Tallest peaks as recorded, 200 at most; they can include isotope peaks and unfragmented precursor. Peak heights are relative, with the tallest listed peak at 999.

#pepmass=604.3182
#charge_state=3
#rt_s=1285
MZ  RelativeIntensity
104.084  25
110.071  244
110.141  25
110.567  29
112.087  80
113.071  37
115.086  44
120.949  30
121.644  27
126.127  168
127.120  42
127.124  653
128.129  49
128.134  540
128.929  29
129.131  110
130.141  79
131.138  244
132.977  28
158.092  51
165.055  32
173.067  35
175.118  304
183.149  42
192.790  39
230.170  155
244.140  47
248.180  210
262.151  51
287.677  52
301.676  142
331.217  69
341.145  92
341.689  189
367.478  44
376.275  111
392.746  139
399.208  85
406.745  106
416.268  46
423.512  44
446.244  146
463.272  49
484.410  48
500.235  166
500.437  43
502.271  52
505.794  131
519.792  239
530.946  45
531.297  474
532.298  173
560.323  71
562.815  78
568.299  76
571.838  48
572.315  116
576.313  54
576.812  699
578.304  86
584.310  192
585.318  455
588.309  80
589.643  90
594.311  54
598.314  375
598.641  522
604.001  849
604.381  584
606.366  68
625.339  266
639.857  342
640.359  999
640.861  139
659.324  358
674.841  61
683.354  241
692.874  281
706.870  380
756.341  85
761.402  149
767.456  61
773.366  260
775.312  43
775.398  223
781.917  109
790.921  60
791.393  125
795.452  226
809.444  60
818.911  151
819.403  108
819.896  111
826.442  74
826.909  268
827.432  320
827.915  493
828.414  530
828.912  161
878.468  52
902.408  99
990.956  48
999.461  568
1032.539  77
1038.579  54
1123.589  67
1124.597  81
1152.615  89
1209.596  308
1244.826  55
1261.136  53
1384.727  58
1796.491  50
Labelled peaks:
175.118: y1
262.151: y2
399.208: y3
659.324: y5
773.366: y6
902.408: y7
999.461: y8
500.235: y8++
1209.596: y10
683.354: y11++
331.217: b1
446.244: b2
301.676: b3++
406.745: b5++
1038.579: b7
519.792: b7++
1152.615: b8
576.812: b8++
625.339: b9++
706.870: b10++
775.398: b11++
818.911: b12++
158.092: y1-NH3
244.140: y2-H2O
756.341: y6-NH3
674.841: y11-NH3++
585.318: b3-NH3
341.689: b4-NH3++
795.452: b5-NH3
568.299: b8-NH3++
598.314: precursor-H2O+++
598.641: precursor-NH3+++
341.145: internal-PEN
110.071: immonium H
112.087: immonium R-NH3
230.170: cleaved tag
126.127: reporter ion
127.120: reporter ion
127.124: reporter ion
128.129: reporter ion
128.134: reporter ion
129.131: reporter ion
130.141: reporter ion
131.138: reporter ion
Interpretation: [+229.1629]-TDRPLPENPYHSR, 99%
PTMs: a TMT 6/10/11-plex tag on the N-terminus | Elemental formula: C76[13C]4H124N23[15N]O24 | Calculated mass: 1809.9325 Da | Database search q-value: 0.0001 | From protein: NADH dehydrogenase [ubiquinone] 1 alpha subcomplex subunit 8 (NDUFA8, A0ABI7XNX2) | Species: Felis catus | Order not fixed by the main ion series: P4-L5

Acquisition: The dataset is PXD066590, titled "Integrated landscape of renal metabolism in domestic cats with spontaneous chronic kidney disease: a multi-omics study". The analysed material came from Felis catus. Experimental condition: material: kidney medulla. Proteolysis: trypsin. Instrument used: Orbitrap Fusion Lumos.